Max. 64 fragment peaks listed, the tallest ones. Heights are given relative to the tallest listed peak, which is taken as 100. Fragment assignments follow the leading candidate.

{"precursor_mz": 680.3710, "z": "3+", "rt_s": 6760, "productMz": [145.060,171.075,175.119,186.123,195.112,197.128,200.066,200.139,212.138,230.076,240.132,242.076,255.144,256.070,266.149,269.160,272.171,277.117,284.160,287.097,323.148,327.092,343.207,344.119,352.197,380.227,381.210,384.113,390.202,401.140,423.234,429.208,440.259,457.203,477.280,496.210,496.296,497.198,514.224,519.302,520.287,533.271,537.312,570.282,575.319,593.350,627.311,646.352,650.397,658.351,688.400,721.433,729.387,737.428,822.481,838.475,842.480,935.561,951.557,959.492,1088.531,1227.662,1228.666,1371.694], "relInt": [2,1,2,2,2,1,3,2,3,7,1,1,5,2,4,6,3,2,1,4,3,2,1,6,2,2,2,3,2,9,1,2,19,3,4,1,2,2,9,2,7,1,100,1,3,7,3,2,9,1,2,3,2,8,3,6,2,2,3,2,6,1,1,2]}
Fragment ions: a1 = 145.060, y1 = 175.119, int. GK = 186.123, int. PP = 195.112, y2-NH3 = 255.144, int. PPA = 266.149, y5++ = 269.160, y2 = 272.171, int. FE = 277.117, b2 = 287.097, y3 = 343.207, b3-NH3 = 384.113, int. FEL = 390.202, b3 = 401.140, y4-NH3 = 423.234, y4 = 440.259, b4-H2O = 496.210, b4-NH3 = 497.198, b4 = 514.224, y5-NH3 = 520.287, y5 = 537.312, b5 = 627.311, y6 = 650.397, y7 = 737.428, y8 = 838.475, y9 = 951.557, b8 = 959.492, b9 = 1088.531, y11 = 1227.662, y11 13C = 1228.666, b12-H2O = 1371.694
Leading candidate: (cam)-DNNLLGKFELTSIPPAPR
Confidence: toss-up
Neutral mass: 2038.091 Da

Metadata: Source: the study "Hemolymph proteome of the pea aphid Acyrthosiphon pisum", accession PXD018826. Organism(s): Acyrthosiphon pisum. Sample conditions: strain: LL01; material: hemolymph; extract: hemolymph supernatant, 2D gel spot, trypsin digest; fraction: 2D gel spot 7. Cleavage enzyme: trypsin. MS instrument: Q Exactive.